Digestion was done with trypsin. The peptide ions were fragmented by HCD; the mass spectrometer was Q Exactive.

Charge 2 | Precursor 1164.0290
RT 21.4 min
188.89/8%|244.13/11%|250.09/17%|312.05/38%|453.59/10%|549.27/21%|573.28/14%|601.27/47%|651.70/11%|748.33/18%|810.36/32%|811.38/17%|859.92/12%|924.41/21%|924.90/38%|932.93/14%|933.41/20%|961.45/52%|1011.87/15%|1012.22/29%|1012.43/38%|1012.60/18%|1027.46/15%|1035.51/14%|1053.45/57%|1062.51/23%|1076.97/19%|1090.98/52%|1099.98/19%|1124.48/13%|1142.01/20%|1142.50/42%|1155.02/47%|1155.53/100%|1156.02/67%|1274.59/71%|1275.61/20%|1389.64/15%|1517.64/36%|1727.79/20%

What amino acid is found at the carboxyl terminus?
Lysine [K].

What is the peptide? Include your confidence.
- TAAYGHFGRTPDNEGGFSWEK | 99%

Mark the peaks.
p-NH3++ = 1155.53 | b12 = 1274.59 | y9 = 1053.45 | b20++ = 1090.98 | b9 = 961.45 | p-H2O++ = 1155.02 | b6 = 601.27 | b18-NH3++ = 924.90 | y7 = 810.36 | b10 = 1062.51 | b18-H2O++ = 924.41 | y4 = 549.27 | b18++ = 933.41 | b7 = 748.33 | a6 = 573.28 | b3 = 244.13

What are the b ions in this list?
b3, b6, b7, b9, b10, b12, b18 and b20.

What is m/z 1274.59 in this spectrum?
m/z: 1274.59 | Ion: b12 | Description: the first 12 residues (TAAYGHFGRTPD), charge 1+

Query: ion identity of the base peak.
Identity of m/z 1155.53: p-NH3++ - the whole peptide after loss of ammonia.

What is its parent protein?
Methionine adenosyltransferase (metK, A0A0H3C5U2), residues 376 to 396.